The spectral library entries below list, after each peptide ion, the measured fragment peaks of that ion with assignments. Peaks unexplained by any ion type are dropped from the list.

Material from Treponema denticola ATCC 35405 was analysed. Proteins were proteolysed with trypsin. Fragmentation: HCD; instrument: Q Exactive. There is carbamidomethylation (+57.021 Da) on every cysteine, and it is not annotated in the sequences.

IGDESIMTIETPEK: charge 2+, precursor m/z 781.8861
<peaks>
129.102|100 y1-18
130.087|31 y1-17
143.118|14 a2
147.113|53 y1
171.113|17 b2
258.145|17 a3
276.156|12 y2
286.140|41 b3
302.098|11 internal GDE
312.156|16 internal ESI-18
314.099|9 internal DES-18
328.169|7 internal IMT-18
330.168|19 internal ESI
332.110|8 internal DES
346.180|8 internal IMT
355.199|9 y3-18
373.209|84 y3
389.132|8 internal GDES
461.207|7 internal ESIM
474.260|30 y4
484.203|13 b5-18
502.218|7 b5
585.286|9 y5-18
603.300|15 y5
817.432|25 y7
948.472|36 y8
1061.556|10 y9
1131.563|7 y10-17
1148.588|11 y10
</peaks>
Est. probability: 99%

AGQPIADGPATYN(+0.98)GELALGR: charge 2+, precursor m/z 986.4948
<peaks>
129.066|9 b2
136.076|3 imm. Y
155.082|2 internal GP
158.093|2 y1-17
169.098|3 internal PA
175.119|10 y1
183.149|48 internal PI-28
185.129|2 internal IA
186.088|6 internal GQ
211.144|24 internal PI
215.115|2 y2-17
226.119|4 internal QP
229.131|3 a3
232.141|9 y2
244.093|2 internal ADG
257.124|17 b3
270.109|2 internal DGP
282.181|17 internal PIA
283.141|4 internal GQP
300.157|2 internal IAD
326.181|2 a4
328.199|2 y3-17
337.151|2 b4-17
339.202|3 internal QPI
341.146|2 internal ADGP
345.225|7 y3
354.178|7 b4
371.193|2 internal GELA
397.209|27 internal PIAD
416.262|8 y4
439.265|3 a5
450.236|2 b5-17
454.230|2 internal PIADG
467.263|5 b5
529.347|13 y5
538.299|3 b6
631.824|2 y12(2+)
658.389|2 y6
715.410|100 y7
812.428|6 y8-18
813.413|4 y8-17
830.438|34 y8
849.434|1 y17-18(2+)
858.433|4 y17(2+)
913.460|2 y18-18(2+)
993.501|20 y9
1094.549|14 y10
1165.594|5 y11
1244.640|2 y12-18
1262.638|26 y12
1301.645|4 y13-18
1319.660|59 y13
1434.688|22 y14
1487.716|3 y15-18
1505.725|24 y15
1618.797|3 y16
1715.861|7 y17
</peaks>
Est. probability: 99%

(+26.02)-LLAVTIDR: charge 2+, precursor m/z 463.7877
<peaks>
143.118|4 internal AV-28
158.093|6 y1-17
171.113|6 internal AV
173.129|1 internal VT-28
175.119|57 y1
187.145|9 internal TI-28
197.129|2 internal TI-18
201.123|1 internal VT
215.139|3 internal TI
225.196|100 a2
229.118|1 internal ID
253.191|28 b2
254.150|9 internal AVT-18
272.160|12 internal AVT
273.120|17 y2-17
290.146|3 y2
324.228|8 b3
330.166|4 internal TID
386.203|5 y3-17
403.230|4 y3
487.249|6 y4-17
504.278|22 y4
585.335|1 y5-18
603.347|25 y5
656.377|2 y6-18
657.357|1 y6-17
674.383|75 y6
787.471|1 y7
</peaks>
Est. probability: 85%